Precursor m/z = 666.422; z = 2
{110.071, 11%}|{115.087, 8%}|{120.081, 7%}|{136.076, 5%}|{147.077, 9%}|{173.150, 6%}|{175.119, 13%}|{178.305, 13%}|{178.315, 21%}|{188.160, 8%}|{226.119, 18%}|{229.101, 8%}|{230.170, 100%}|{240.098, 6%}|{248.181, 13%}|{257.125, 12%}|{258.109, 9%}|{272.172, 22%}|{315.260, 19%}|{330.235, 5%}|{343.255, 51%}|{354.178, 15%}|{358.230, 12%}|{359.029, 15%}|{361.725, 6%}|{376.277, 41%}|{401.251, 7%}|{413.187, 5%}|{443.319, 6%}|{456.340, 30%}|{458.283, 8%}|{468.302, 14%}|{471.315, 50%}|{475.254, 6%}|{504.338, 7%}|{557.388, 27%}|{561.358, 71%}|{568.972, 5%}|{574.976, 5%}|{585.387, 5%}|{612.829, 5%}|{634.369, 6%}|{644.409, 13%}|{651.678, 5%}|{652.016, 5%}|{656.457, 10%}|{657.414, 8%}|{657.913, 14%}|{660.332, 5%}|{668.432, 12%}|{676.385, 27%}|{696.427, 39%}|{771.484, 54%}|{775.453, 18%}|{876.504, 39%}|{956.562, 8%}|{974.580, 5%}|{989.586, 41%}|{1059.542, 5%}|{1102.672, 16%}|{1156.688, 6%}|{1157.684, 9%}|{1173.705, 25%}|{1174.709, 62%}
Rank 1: [TMT6plex]-LLTVN[Deamidated]GQK[TMT6plex]
Conf.: 0.99
Modified residues: a TMT 6/10/11-plex tag on the N-terminus, deamidation on N5 and a TMT 6/10/11-plex tag on K8 | Chemical formula: C54[13C]8H108N12[15N]2O17 | Monoisotopic mass: 1330.8226 Da | Share of listed intensity explained: 50% | Cleavages seen: 7 of 7 | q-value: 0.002 | Measured neutral mass: 1330.829 Da | Residues whose order the peaks leave open: none
Annotated peaks: 230.170 is whole tag; 315.260 is a1; 343.255 is b1; 376.277 is y1; 456.340 is b2; 504.338 is y2; 557.388 is b3; 561.358 is y3; 656.457 is b4; 657.414 is prec-H2O++; 657.913 is prec-NH3++; 676.385 is y4; 771.484 is b5; 775.453 is y5; 876.504 is y6; 956.562 is b7; 989.586 is y7

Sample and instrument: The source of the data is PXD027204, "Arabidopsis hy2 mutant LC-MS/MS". The sample analysed here came from Arabidopsis thaliana. Experimental condition: strain: Col-4; material: seedlings; genotype: wild type; medium: half-strength Murashige and Skoog, 1% sucrose, agar; fraction: 5. Enzyme: trypsin. The spectra come from Orbitrap Fusion Lumos, and fragmentation was by HCD.